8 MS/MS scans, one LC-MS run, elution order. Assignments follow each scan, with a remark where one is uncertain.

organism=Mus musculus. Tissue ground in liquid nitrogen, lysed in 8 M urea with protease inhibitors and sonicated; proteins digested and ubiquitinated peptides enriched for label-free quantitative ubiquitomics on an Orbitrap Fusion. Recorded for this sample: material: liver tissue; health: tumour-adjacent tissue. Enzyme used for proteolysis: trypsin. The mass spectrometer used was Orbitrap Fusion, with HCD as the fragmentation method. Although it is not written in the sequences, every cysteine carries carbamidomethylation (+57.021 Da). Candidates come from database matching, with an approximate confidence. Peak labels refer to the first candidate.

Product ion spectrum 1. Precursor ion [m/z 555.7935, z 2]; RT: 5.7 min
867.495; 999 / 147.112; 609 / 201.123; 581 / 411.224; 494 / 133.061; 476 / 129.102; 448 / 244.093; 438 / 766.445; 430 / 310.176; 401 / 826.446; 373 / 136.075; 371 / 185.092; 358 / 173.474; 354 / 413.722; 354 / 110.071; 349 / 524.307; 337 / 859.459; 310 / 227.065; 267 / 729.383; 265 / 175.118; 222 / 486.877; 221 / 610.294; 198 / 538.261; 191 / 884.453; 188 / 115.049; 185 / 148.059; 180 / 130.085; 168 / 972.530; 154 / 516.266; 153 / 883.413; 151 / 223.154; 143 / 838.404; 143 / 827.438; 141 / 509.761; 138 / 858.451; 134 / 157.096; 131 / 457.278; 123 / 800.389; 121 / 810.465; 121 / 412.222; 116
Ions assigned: 867.495 is y6 | 147.112 is y1 | 411.224 is y3 | 129.102 is y1-H2O | 244.093 is b2 | 766.445 is y5 | 310.176 is y2 | 136.075 is immonium Y | 524.307 is y4 | 227.065 is b2-NH3 | 130.085 is y1-NH3 | 457.278 is TK[GG]I internal
Proposed sequence: DQTK[GG]ITYK
P(correct): 99%

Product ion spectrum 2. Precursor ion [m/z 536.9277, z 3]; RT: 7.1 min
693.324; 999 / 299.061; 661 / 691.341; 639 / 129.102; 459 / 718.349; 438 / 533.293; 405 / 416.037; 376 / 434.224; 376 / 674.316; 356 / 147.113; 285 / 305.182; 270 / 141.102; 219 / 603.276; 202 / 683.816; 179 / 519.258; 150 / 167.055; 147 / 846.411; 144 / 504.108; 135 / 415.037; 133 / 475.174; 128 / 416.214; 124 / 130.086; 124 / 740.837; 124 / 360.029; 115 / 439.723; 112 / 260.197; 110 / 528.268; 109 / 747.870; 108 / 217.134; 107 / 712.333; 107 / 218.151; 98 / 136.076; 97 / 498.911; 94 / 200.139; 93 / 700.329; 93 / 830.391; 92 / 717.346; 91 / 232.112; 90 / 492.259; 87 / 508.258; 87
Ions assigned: 693.324 is y6 | 129.102 is y1-H2O | 533.293 is y5 | 434.224 is y4 | 674.316 is b6 | 147.113 is y1 | 305.182 is y3 | 603.276 is b5 | 416.214 is y4-H2O | 130.086 is y1-NH3 | 740.837 is y12++ | 218.151 is y2 | 200.139 is y2-H2O
Proposed sequence: KPFDDAK[GG]CVESAK
P(correct): 99%

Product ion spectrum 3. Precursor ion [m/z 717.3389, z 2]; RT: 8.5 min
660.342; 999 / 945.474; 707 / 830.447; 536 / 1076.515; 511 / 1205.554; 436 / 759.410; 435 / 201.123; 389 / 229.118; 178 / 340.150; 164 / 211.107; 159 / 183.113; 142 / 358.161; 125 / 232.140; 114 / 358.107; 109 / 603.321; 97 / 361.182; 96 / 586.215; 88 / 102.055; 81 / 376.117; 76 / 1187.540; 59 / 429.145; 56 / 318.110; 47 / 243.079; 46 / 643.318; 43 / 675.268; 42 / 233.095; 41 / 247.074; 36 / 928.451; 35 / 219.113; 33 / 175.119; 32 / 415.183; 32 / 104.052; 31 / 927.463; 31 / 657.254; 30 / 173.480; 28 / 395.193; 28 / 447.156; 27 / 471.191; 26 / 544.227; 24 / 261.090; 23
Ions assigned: 660.342 is y5 | 945.474 is y8 | 830.447 is y7 | 1076.515 is y9 | 1205.554 is y10 | 759.410 is y6 | 201.123 is a2 | 229.118 is b2 | 340.150 is b3-H2O | 211.107 is b2-H2O | 358.161 is b3 | 232.140 is y2 | 358.107 is EMD-H2O internal | 603.321 is y4 | 361.182 is y3 | 586.215 is b5-H2O | 102.055 is a1 | 376.117 is EMD internal | 1187.540 is y10-H2O | 318.110 is MDA internal | 243.079 is EM-H2O internal | 643.318 is y5-NH3 | 675.268 is b6 | 233.095 is EM-CO internal | 247.074 is MD internal | 928.451 is y8-NH3 | 175.119 is y1 | 104.052 is immonium M | 927.463 is y8-H2O | 657.254 is b6-H2O | 447.156 is EMDA internal | 471.191 is b4-H2O | 261.090 is EM internal
Proposed sequence: EVEMDAVGK[GG]EGR
P(correct): 99%

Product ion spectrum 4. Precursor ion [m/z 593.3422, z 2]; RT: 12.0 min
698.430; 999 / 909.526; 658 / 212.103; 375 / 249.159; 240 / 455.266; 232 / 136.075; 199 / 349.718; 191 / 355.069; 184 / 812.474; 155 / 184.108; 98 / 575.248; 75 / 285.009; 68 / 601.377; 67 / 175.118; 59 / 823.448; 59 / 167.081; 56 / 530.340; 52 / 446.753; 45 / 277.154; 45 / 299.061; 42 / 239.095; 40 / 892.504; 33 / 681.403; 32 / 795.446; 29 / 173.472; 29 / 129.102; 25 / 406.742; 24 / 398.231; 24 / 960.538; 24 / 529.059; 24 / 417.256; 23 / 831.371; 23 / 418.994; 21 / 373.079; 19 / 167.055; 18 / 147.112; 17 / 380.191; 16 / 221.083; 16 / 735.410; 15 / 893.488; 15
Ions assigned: 698.430 is y5 | 909.526 is y7 | 212.103 is PN internal | 249.159 is a2 | 455.266 is y7++ | 136.075 is immonium Y | 349.718 is y5++ | 812.474 is y6 | 184.108 is PN-CO internal | 601.377 is y4 | 175.118 is y1 | 530.340 is y3 | 446.753 is y7-NH3++ | 277.154 is b2 | 892.504 is y7-NH3 | 681.403 is y5-NH3 | 795.446 is y6-NH3 | 406.742 is y6++ | 398.231 is y6-NH3++ | 417.256 is y2 | 380.191 is PNPA internal | 735.410 is PNPALK[GG] internal
Proposed sequence: YLPNPALK[GG]R
P(correct): 99%

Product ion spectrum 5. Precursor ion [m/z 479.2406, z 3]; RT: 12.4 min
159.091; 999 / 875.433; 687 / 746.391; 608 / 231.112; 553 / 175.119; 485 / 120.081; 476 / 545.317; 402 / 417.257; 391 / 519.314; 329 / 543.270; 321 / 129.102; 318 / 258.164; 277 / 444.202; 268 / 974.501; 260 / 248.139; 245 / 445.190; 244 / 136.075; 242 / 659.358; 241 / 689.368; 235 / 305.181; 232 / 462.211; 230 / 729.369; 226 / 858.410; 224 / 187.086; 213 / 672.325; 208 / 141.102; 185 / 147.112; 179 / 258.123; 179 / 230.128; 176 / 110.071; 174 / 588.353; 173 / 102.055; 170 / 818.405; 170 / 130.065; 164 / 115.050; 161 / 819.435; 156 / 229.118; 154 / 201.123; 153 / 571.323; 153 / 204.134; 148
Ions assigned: 159.091 is immonium W | 875.433 is y6 | 746.391 is y5 | 175.119 is y1 | 120.081 is immonium F | 545.317 is y3 | 417.257 is y2 | 543.270 is b4-H2O | 444.202 is b3-H2O | 974.501 is y7 | 248.139 is a2 | 445.190 is b3-NH3 | 659.358 is y4 | 462.211 is b3 | 729.369 is y5-NH3 | 858.410 is y6-NH3 | 258.123 is b2-H2O | 102.055 is immonium E | 229.118 is VE internal | 201.123 is VE-CO internal
Proposed sequence: QFWVESNQK[GG]R
P(correct): 99%

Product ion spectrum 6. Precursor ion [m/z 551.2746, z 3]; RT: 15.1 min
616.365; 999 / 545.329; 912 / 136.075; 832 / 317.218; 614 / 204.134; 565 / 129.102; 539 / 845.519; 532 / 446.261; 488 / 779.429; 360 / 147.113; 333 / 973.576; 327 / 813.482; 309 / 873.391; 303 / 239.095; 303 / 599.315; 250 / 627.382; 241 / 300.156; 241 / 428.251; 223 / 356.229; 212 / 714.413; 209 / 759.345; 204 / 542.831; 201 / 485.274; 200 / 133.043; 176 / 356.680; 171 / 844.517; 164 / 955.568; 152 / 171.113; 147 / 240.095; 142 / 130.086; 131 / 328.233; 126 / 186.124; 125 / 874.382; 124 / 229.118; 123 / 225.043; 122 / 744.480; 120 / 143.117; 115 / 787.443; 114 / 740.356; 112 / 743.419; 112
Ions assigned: 616.365 is y6 | 545.329 is y5 | 136.075 is immonium Y | 317.218 is y3 | 204.134 is y2 | 129.102 is y1-H2O | 446.261 is y4 | 779.429 is y7 | 147.113 is y1 | 873.391 is b6 | 599.315 is b4 | 300.156 is AVE internal | 428.251 is y4-H2O | 356.229 is b2 | 759.345 is b5 | 485.274 is b3 | 133.043 is immonium C(cam) | 171.113 is AV internal | 130.086 is y1-NH3 | 328.233 is a2 | 186.124 is y2-H2O | 229.118 is VE internal | 143.117 is AV-CO internal
Proposed sequence: K[GG]IENCNYAVELGK
P(correct): 50%
Other candidates: K[GG]LENCNYAVELGK, probability 50%

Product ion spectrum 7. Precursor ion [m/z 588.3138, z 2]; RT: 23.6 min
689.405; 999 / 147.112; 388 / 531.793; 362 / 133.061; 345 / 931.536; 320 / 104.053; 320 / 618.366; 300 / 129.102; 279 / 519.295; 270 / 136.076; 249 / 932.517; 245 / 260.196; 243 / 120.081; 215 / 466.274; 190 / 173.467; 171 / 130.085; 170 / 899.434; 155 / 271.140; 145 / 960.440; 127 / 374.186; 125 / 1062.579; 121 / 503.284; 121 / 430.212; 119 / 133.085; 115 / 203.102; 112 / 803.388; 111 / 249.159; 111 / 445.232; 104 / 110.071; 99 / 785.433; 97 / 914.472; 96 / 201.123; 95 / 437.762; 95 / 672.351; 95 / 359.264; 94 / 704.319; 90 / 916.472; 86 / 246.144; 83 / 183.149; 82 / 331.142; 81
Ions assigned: 689.405 is y6 | 147.112 is y1 | 531.793 is y8++ | 931.536 is y7 | 104.053 is immonium M | 618.366 is y5 | 129.102 is y1-H2O | 519.295 is y4 | 260.196 is y2 | 466.274 is y7++ | 130.085 is y1-NH3 | 374.186 is MK[GG] internal | 1062.579 is y8 | 430.212 is AVCV internal | 359.264 is y3 | 331.142 is AVC internal
Proposed sequence: [Acetyl]-AMK[GG]AVCVLK
P(correct): 90%

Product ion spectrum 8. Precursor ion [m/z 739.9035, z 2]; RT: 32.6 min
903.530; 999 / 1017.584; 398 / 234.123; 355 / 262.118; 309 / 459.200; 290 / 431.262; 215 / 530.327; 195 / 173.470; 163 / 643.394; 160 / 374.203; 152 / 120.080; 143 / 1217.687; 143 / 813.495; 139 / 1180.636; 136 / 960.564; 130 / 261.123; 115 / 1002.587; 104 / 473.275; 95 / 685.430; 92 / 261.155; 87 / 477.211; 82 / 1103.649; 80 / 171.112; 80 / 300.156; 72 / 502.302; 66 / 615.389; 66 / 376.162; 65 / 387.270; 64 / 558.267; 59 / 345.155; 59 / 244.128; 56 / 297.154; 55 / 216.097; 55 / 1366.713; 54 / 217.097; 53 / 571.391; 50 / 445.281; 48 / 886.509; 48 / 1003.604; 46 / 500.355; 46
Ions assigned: 903.530 is y8 | 234.123 is a2 | 262.118 is b2 | 459.200 is b4-H2O | 431.262 is y4 | 530.327 is y5 | 120.080 is immonium F | 1217.687 is y11 | 261.123 is PY internal | 1002.587 is y9 | 473.275 is VPYI internal | 261.155 is y2 | 477.211 is b4 | 1103.649 is y10 | 171.112 is GI internal | 376.162 is b3 | 558.267 is b5-H2O | 244.128 is y2-NH3 | 216.097 is NT internal | 886.509 is y8-NH3
Proposed sequence: NFNTVPYIVGINK
P(correct): 99%